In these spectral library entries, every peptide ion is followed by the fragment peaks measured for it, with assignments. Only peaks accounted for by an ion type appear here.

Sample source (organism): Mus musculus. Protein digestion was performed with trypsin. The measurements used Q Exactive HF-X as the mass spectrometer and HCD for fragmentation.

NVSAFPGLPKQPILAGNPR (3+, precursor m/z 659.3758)
m/z 169.097: 20 [internal VS-H2O]
m/z 186.124: 100 [a2]
m/z 187.108: 17 [internal VS]
m/z 214.119: 38 [b2]
m/z 226.155: 24 [internal PK]
m/z 268.166: 13 [internal PGL]
m/z 283.142: 25 [b3-H2O]
m/z 301.151: 6 [b3]
m/z 302.150: 6 [internal FPG]
m/z 354.176: 8 [b4-H2O]
m/z 354.216: 11 [internal PKQ]
m/z 443.236: 8 [y4]
m/z 514.272: 12 [y5]
m/z 595.854: 21 [y11²⁺]
m/z 627.358: 16 [y6]
m/z 729.434: 50 [y14²⁺]
m/z 837.494: 56 [y8]
m/z 882.000: 36 [y17²⁺]
m/z 948.521: 4 [y9-NH3]
m/z 965.551: 15 [y9]
m/z 1190.700: 44 [y11]
m/z 1360.812: 3 [y13]
m/z 1457.862: 7 [y14]
Certainty: near certain, 99%

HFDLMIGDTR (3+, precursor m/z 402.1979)
m/z 86.097: 100 [imm(L/I)]
m/z 104.053: 31 [imm(M)]
m/z 110.072: 30 [imm(H)]
m/z 120.081: 19 [imm(F)]
m/z 175.119: 22 [y1]
m/z 257.139: 5 [a2]
m/z 259.138: 6 [y2-NH3]
m/z 276.167: 82 [y2]
m/z 285.134: 11 [b2]
m/z 382.149: 11 [b3-H2O]
m/z 391.193: 4 [y3]
m/z 400.161: 22 [b3]
m/z 448.215: 35 [y4]
m/z 485.247: 8 [a4]
m/z 513.245: 32 [b4]
m/z 561.299: 18 [y5]
m/z 616.289: 5 [a5]
m/z 644.285: 14 [b5]
Certainty: near certain, 99%